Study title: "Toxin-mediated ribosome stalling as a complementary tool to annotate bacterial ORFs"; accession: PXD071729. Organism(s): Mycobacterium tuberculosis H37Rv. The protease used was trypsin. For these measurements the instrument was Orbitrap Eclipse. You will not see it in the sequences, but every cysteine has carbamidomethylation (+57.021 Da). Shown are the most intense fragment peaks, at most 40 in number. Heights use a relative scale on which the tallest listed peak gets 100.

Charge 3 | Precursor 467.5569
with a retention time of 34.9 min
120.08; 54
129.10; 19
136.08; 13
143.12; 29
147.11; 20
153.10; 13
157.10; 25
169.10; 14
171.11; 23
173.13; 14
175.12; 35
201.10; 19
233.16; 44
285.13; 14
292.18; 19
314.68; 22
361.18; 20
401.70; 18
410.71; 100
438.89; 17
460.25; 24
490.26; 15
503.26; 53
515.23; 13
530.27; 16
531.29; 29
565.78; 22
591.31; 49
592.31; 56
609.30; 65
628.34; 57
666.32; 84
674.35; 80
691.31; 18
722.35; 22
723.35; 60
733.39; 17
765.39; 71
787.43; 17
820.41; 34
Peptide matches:
#1 HFTENGSPAVADR, 99%
Modifications: none
Chemical formula: C59H89N19O21
Calculated monoisotopic mass: 1399.6480 Da
Error: +0.6 ppm
Intensity explained: 20%
Cleavages seen: 7 of 12
Protein match: Conserved protein (Rv3046c, I6YF16)
Protein positions: 54-66
Taxon: Mycobacterium tuberculosis
Measured neutral mass: 1399.649 Da
Order not shown by the fragments: H1-F2, T3-E4, N5-S7, A11-D12
Annotated peaks:
120.08 → immonium F
175.12 → y1
285.13 → b2
314.68 → y6^2
361.18 → y3
460.25 → y4
515.23 → b4
531.29 → y5
628.34 → y6